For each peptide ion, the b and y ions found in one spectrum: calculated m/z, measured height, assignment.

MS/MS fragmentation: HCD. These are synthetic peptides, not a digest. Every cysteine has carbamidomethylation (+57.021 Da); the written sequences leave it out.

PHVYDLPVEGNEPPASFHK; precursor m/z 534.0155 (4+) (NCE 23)
147.113[30] y1
235.119[90] b2
284.172[20] y2
306.642[60] b5²⁺
334.187[30] b3
343.685[20] y6²⁺
363.184[90] b6²⁺
392.211[420] y7²⁺
411.711[330] b7²⁺
461.245[50] b8²⁺
470.233[749] y13³⁺
513.754[20] y9²⁺
518.272[50] y4
525.766[70] b9²⁺
542.265[260] y10²⁺
554.277[10] b10²⁺
589.309[60] y5
606.786[539] y11²⁺
611.299[30] b11²⁺
612.278[539] b5
656.320[400] y12²⁺
675.820[50] b12²⁺
679.334[30] y18³⁺
686.362[280] y6
704.846[609] y13²⁺
725.362[999] b6
783.415[410] y7
912.457[30] y8
921.483[70] b8
1083.522[20] y10

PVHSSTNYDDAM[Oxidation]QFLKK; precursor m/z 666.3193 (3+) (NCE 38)
147.113[999] y1
197.128[280] b2
275.208[959] y2
334.187[679] b3
362.175[240] b7²⁺
388.292[440] y3
405.731[80] y6²⁺
421.219[320] b4
441.249[160] y7²⁺
498.763[40] y8²⁺
501.220[80] b9²⁺
508.251[200] b5
535.360[599] y4
558.733[280] b10²⁺
594.252[80] b11²⁺
663.419[360] y5
723.342[959] b7
810.454[240] y6
881.491[200] y7
886.405[160] b8
996.518[320] y8
1111.545[240] y9
1116.459[80] b10
1187.496[160] b11
1274.609[80] y10

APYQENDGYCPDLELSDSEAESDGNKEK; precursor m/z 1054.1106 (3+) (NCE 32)
147.113[130] y1
169.097[330] b2
276.155[120] y2
332.160[140] b3
389.190[280] y7²⁺
404.250[190] y3
460.219[230] b4
575.315[649] y5
589.262[180] b5
597.268[260] y11²⁺
690.342[170] y6
698.297[250] y13²⁺
703.305[140] b6
754.839[190] y14²⁺
777.374[609] y7
818.332[310] b7
819.360[180] y15²⁺
875.353[200] b8
906.416[420] y8
977.453[629] y9
981.942[430] y18²⁺
1038.416[579] b9
1061.958[260] y19²⁺
1106.496[280] y10
1172.000[150] y21²⁺
1193.528[490] y11
1198.447[769] b10
1229.514[110] y22²⁺
1286.535[120] y23²⁺
1308.555[360] y12
1351.056[90] y24²⁺
1395.587[999] y13
1410.527[430] b12
1508.671[450] y14
1523.611[110] b13
1637.714[200] y15
1652.653[130] b14
1750.798[140] y16
1962.877[100] y18

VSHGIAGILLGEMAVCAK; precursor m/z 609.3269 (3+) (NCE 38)
147.113[190] y1
218.150[160] y2
324.167[30] b3
378.181[869] y3
381.188[250] b4
424.753[20] b9²⁺
477.249[350] y4
494.272[330] b5
548.286[430] y5
565.309[250] b6
622.331[659] b7
679.327[270] y6
735.415[999] b8
808.369[100] y7
848.499[460] b9
865.391[609] y8
978.475[120] y9

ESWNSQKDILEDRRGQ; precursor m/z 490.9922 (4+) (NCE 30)
147.076[30] y1
217.082[20] b2
258.654[280] y4²⁺
316.167[240] y5²⁺
380.688[60] y6²⁺
410.558[70] y10³⁺
437.230[290] y7²⁺
453.244[20] y11³⁺
482.255[559] y12³⁺
493.773[390] y8²⁺
516.300[30] y4
520.269[999] y13³⁺
551.286[619] y9²⁺
582.296[340] y14³⁺
605.631[70] b15³⁺
611.306[160] y15³⁺
615.333[350] y10²⁺
679.363[100] y11²⁺
722.879[200] y12²⁺
779.900[160] y13²⁺

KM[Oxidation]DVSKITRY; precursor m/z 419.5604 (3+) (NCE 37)
182.081[30] y1
276.138[20] b2
338.182[60] y2
340.708[20] y5²⁺
384.224[70] y6²⁺
391.165[60] b3
433.758[40] y7²⁺
439.230[779] y3
490.233[50] b4
491.272[30] y8²⁺
552.314[999] y4
577.265[30] b5
680.409[210] y5
705.360[20] b6
767.441[280] y6
866.509[50] y7
981.536[20] y8

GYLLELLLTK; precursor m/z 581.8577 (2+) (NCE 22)
147.113[60] y1
221.092[500] b2
248.160[160] y2
334.176[729] b3
361.245[190] y3
415.273[20] y7²⁺
447.260[170] b4
471.815[400] y8²⁺
474.329[180] y4
553.347[30] y9²⁺
576.303[80] b5
587.413[230] y5
689.387[100] b6
716.455[779] y6
802.471[120] b7
829.539[999] y7
915.555[70] b8
942.623[559] y8
1016.603[20] b9

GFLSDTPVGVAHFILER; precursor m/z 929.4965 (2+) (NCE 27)
175.119[125] y1
205.097[150] b2
304.162[75] y2
318.181[175] b3
405.213[75] b4
417.246[150] y3
520.240[50] b5
521.296[50] y9²⁺
530.330[100] y4
619.356[524] y11²⁺
621.288[300] b6
669.880[450] y12²⁺
677.398[150] y5
727.394[75] y13²⁺
770.910[225] y14²⁺
814.457[200] y6
817.409[50] b8
827.452[175] y15²⁺
874.430[25] b9
885.494[375] y7
973.499[50] b10
984.562[100] y8
1041.584[350] y9
1044.536[25] b11
1140.652[75] y10
1181.595[50] b12
1237.705[999] y11
1328.663[50] b13
1338.753[125] y12
1441.747[25] b14
1453.780[100] y13
1540.812[125] y14

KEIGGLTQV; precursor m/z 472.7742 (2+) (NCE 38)
118.086[529] y1
246.145[130] y2
258.145[230] b2
347.193[40] y3
350.205[60] b7²⁺
371.229[300] b3
428.250[100] b4
485.272[999] b5
598.356[709] b6
699.404[170] b7
827.462[90] b8